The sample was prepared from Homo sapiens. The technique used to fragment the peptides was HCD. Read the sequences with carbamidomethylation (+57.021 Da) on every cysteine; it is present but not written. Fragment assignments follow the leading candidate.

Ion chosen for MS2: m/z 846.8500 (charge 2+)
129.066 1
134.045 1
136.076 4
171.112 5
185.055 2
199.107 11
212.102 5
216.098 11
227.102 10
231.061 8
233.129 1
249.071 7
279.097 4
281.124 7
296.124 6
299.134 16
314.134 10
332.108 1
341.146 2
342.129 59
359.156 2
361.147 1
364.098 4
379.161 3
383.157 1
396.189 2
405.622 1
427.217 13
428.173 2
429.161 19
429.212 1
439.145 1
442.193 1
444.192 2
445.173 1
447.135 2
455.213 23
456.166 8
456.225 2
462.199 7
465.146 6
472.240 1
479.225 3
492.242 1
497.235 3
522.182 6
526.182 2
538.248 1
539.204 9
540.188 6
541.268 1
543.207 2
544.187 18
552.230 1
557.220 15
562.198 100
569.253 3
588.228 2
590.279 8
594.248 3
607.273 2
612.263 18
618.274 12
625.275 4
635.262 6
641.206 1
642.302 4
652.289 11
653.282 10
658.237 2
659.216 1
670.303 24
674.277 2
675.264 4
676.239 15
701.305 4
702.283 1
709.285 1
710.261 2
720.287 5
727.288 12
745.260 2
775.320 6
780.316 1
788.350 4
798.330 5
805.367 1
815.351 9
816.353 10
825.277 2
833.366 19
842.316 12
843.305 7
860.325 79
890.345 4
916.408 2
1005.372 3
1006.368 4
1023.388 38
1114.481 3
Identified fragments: 134.045: y1; 136.076: Imm-Y; 171.112: internal PT-CO; 199.107: internal PT; 212.102: internal NP; 216.098: b2; 227.102: internal PE; 231.061: y2-H2O; 249.071: y2; 281.124: internal PSN-H2O; 296.124: b3-NH3; 299.134: internal PSN; 314.134: internal PTD; 332.108: internal TDD; 341.146: internal NPE; 342.129: internal PED; 364.098: y3; 396.189: internal PSNP; 429.161: internal PTDD; 442.193: b4; 447.135: y4-H2O; 455.213: internal PEDI; 462.199: internal YPSN; 465.146: y4; 497.235: internal PSNPT; 539.204: b5-H2O; 540.188: b5-NH3; 544.187: y5-H2O; 557.220: b5; 562.198: y5; 612.263: internal PSNPTD; 618.274: internal PEDIY; 652.289: b6-H2O; 653.282: b6-NH3; 658.237: y6-H2O; 659.216: y6-NH3; 670.303: b6; 676.239: y6; 745.260: y7-H2O; 805.367: a7; 815.351: b7-H2O; 833.366: b7; 842.316: y8-H2O; 843.305: y8-NH3; 860.325: y8; 1005.372: y9-H2O; 1006.368: y9-NH3; 1023.388: y9
Assignment: TNPEDIYPSNPTDDD
Match probability: 99%
Calculated monoisotopic mass: 1691.6799 Da | Intensity explained: 79% | Bonds covered: 11 of 14 | Species: Homo sapiens | Observed mass: 1691.685 Da